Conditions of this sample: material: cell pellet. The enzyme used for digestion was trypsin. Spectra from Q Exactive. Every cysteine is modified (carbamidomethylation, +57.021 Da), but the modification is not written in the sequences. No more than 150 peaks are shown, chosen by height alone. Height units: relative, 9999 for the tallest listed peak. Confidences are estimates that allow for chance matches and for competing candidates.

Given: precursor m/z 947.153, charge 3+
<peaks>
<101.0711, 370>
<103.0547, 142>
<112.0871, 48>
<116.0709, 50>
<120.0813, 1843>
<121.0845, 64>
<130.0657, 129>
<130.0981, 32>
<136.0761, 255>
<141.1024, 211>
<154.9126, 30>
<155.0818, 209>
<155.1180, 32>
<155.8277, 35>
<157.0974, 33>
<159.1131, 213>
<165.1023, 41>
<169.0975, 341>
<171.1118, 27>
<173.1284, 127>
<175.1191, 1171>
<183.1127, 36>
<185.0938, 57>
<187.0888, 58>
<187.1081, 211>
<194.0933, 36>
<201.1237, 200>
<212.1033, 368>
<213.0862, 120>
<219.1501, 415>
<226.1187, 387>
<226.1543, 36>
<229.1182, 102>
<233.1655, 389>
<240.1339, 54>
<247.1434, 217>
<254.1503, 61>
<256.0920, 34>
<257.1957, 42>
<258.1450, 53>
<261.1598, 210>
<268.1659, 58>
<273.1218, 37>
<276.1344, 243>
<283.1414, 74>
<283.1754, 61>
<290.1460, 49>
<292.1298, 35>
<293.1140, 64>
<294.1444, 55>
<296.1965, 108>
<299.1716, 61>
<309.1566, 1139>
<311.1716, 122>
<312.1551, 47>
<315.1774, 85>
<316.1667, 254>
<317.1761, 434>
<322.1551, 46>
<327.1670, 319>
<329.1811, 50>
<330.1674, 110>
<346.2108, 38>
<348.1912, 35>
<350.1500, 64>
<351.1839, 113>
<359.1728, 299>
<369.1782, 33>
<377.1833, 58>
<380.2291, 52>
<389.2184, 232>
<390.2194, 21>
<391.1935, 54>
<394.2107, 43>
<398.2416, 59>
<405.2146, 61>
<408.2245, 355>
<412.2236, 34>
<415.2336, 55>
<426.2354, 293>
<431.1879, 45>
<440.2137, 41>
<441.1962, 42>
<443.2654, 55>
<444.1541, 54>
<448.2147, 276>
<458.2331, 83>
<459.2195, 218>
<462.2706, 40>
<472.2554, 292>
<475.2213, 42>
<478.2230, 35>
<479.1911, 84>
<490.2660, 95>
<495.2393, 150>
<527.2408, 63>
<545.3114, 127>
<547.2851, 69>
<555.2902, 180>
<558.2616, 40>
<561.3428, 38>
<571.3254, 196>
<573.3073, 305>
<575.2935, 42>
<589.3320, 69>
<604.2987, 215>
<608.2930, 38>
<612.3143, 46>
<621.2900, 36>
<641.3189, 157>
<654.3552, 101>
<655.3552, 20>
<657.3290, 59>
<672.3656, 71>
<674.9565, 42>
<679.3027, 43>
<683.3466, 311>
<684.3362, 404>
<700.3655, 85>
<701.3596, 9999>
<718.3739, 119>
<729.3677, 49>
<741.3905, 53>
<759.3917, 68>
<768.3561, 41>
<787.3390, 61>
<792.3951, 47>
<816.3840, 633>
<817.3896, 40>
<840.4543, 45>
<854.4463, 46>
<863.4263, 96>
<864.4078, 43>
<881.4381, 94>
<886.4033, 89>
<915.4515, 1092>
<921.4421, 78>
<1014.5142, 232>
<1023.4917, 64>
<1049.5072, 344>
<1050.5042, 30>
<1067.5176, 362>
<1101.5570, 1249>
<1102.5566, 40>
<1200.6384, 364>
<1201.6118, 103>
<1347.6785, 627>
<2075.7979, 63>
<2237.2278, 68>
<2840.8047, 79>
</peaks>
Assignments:
y_1 +R 175.1191
y_2 +D 290.1460
y_3 +T 391.1935
y_4 +G 448.2147
y_5 +V 547.2851
y_6 +G 604.2987
y_7 +P 701.3596
y_7^2 351.1839
y_8 +D 816.3840
y_9 +V 915.4515
y_9^2 458.2331
y_10 +V 1014.5142
y_11 +S 1101.5570
y_12 +V 1200.6384
y_13 +F 1347.6785
b_2 +LF 261.1598
b_3 +Q 389.2184
b_4 +T 490.2660
b_5 +V 589.3320
b_6 +E 718.3739
b_7 +Y 881.4381
b_8 +W 1067.5176
y_2-NH3 273.1218
y_4-NH3 431.1879
y_6-NH3^2 294.1444
y_7-H2O 683.3466
y_7-NH3 684.3362
b_4-H2O 472.2554
b_5-H2O 571.3254
b_6-H2O 700.3655
b_7-H2O 863.4263
b_7-NH3 864.4078
b_8-H2O 1049.5072
a_2 233.1655
a_4 462.2706
a_5 561.3428
int. PA-CO 141.1024
int. PG 155.0818
int. GV 157.0974
int. VS-CO 159.1131
int. PA 169.0975
int. TV-CO 173.1284
int. TV-H2O 183.1127
int. DP-CO 185.0938
int. VS 187.1081
int. TV 201.1237
int. DP 213.0862
int. VF-CO 219.1501
int. PAG 226.1187
int. VE 229.1182
int. GTV-H2O 240.1339
int. VF 247.1434
int. PGV 254.1503
int. GTV 258.1450
int. FQ 276.1344
int. EY 293.1140
int. PGVG 311.1716
int. VDP 312.1551
int. YW-CO 322.1551
int. PAGT 327.1670
int. QTV 329.1811
int. TVE 330.1674
int. VFV 346.2108
int. TVF 348.1912
int. YW 350.1500
int. FQT-H2O 359.1728
int. VDPG 369.1782
int. FQT 377.1833
int. GTVF 405.2146
int. PAGTV 426.2354
int. EYW 479.1911
Q immonium 101.0711
R-NH3 immonium 112.0871
F immonium 120.0813
Y immonium 136.0761
F immonium isotope 121.0845
b_3 isotope 390.2194
y_8 isotope 817.3896
b_8-H2O isotope 1050.5042
y_11 isotope 1102.5566
Assignment: LFQTVEYWPAGTVFVSVVDPGVGTDR 0.99
PTMs: none
Explained intensity: 80%
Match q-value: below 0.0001
Precursor neutral mass: 2838.437 Da
Stretches of unproven order: L1-F2, P9-V13